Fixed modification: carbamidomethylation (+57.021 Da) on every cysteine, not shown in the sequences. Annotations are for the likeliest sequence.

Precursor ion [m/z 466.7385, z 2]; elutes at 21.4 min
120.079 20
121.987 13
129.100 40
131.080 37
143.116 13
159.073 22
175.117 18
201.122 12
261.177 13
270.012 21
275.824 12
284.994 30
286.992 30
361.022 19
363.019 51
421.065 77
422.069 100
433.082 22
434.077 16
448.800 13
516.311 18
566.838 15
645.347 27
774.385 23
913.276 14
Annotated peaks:
mz,ion
175.117,y1+
516.311,y4+
645.347,y5+
774.385,y6+
159.073,b2+
131.080,a2+
Best match: SAEEEVLR
Confidence: very high
Calculated monoisotopic mass: 931.4611 Da
Matched intensity: 22%
Backbone bonds with an ion: 4 of 7

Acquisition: This one is from Arabidopsis thaliana. The digestion used trypsin. The instrument was Orbitrap Exploris 480, and the fragmentation method was HCD.